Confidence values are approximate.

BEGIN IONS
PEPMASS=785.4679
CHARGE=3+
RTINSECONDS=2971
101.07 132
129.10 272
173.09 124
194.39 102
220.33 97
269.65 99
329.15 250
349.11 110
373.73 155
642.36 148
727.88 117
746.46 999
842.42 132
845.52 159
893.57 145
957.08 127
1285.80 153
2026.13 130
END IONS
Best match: AEQLETGLKVVDLLVPFLKGGK
Confidence: 90%
Chemical formula: C109H184N26O31 | Precursor neutral mass: 2353.382 Da
Marked peaks: 746.46 y7, 129.10 y1-H2O, 329.15 b3, 845.52 y8, 373.73 y7^2, 1285.80 y12, 101.07 immonium Q, 842.42 b8, 957.08 y18^2, 173.09 a2

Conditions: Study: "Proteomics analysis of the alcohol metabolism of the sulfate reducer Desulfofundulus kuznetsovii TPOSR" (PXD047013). The material is from Desulfofundulus sp. TPOSR. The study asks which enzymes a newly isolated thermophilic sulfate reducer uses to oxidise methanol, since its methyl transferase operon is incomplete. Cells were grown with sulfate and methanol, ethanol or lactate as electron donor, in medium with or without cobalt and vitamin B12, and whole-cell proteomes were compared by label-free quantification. The digest was prepared with trypsin. Spectra were recorded on Orbitrap Exploris 480 using HCD fragmentation.